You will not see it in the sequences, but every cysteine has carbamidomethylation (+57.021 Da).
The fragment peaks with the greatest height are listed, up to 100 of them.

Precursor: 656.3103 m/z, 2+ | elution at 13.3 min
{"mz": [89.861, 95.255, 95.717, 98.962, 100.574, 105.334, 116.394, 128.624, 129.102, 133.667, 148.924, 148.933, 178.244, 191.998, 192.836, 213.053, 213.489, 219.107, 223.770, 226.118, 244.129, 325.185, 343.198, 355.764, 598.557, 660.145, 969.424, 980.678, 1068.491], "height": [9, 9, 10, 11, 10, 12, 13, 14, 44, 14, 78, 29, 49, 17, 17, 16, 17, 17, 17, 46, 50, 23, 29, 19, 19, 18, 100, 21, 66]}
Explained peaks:
969.424 y9
1068.491 y10
244.129 b2
226.118 b2-H2O
129.102 y1-H2O
343.198 b3
325.185 b3-H2O
Leading candidate: DKVSNYSGNAEK
ID confidence: 60%

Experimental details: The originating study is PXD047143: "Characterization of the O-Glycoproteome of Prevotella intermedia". The sample analysed here came from Prevotella intermedia ATCC 25611 = DSM 20706. Conditions of this sample: strain: ATCC 25611. Peptides were generated by digestion with trypsin. Instrument: Orbitrap Fusion Lumos.